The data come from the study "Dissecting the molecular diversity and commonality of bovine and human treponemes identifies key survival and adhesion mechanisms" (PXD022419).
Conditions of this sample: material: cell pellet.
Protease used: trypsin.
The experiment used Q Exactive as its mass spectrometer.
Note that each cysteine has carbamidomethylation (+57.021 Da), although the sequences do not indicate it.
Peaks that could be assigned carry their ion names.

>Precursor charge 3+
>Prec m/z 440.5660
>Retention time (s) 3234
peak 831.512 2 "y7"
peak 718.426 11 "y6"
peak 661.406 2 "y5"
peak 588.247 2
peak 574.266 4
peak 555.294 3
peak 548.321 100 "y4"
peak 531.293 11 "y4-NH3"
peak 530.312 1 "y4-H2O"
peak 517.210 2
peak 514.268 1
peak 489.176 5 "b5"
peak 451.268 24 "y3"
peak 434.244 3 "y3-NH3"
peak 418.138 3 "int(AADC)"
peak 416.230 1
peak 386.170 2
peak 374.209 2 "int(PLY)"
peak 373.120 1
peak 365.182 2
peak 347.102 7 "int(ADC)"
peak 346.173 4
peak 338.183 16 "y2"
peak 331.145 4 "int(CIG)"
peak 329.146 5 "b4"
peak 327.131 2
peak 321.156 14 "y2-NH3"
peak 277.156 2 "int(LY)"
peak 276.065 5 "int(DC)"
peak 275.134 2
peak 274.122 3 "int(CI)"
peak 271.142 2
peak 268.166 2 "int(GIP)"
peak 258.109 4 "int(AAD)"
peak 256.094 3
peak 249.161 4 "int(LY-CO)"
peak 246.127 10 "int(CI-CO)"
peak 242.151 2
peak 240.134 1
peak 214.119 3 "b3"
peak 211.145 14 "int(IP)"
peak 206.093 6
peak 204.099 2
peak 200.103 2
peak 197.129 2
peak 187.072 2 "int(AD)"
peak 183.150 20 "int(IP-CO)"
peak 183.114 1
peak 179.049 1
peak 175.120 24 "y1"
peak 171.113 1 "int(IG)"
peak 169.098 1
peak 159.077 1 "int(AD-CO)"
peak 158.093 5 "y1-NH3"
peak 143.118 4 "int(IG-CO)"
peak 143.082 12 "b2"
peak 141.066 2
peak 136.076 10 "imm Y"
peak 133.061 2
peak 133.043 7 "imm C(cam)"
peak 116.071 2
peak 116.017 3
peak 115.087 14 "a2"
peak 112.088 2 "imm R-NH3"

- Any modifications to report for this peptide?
  None to report.

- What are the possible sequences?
  AAADCIGIPLYR
Confidence: near certain, 99%
Lower-ranked matches: none close

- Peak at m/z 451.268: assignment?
  You are looking at y3 at m/z 451.268, which corresponds to the last 3 residues (LYR), charge 1+.

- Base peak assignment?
  The ion y4 accounts for m/z 548.321: the last 4 residues (PLYR), charge 1+.